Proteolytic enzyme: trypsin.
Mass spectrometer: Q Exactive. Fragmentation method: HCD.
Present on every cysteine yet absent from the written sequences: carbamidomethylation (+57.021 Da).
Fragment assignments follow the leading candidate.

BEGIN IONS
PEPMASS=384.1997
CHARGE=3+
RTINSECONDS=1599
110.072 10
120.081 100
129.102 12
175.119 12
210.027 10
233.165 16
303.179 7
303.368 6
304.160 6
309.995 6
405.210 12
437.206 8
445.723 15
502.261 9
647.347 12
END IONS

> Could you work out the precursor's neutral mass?
The value is 1149.577 Da, the product of (m/z − 1.00728) and 3.

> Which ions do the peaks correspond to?
120.081 → imm. F
175.119 → y1
233.165 → a2
304.160 → y2
405.210 → y3
437.206 → y7-NH3^2
445.723 → y7^2
502.261 → y8^2
647.347 → y5

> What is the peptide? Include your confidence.
FLNENKTER (confident)

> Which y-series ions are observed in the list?
y1, y2, y3, y5, y7 and y8.

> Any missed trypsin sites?
1 (after K6).